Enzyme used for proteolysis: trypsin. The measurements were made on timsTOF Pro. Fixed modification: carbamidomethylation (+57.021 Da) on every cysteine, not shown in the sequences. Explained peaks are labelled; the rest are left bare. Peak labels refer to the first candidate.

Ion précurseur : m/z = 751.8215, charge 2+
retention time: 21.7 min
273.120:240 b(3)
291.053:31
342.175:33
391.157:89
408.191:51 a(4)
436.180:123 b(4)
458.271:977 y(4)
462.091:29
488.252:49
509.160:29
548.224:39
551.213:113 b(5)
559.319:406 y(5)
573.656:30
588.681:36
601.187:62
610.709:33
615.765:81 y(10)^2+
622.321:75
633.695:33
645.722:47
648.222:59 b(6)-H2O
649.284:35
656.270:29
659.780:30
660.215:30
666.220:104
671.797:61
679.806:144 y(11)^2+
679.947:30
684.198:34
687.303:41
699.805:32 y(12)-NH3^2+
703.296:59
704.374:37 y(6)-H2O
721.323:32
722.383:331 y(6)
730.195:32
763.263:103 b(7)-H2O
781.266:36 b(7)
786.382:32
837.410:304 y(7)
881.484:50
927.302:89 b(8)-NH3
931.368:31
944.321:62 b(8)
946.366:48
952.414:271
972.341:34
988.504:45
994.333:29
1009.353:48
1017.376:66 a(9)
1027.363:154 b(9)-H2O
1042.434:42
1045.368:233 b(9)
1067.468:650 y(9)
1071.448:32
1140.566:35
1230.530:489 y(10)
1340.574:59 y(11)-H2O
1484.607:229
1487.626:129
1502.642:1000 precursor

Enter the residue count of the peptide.
Residue count: 13.

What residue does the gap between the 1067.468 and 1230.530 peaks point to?
The step is 163.062; tyrosine (Y) has residue mass 163.063 and matches it.

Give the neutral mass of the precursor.
Computed: 1501.628 Da. Method: (m/z − 1.00728) × 2.

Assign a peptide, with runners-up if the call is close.
SGQYDDDYTPSVR
Posterior probability: 99%

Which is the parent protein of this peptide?
Cytochrome oxidase maturation protein, cbb3-type (BKM63_13605, A0A1J7BS78), residues 28 to 40; number of other genes with the same peptide: 1.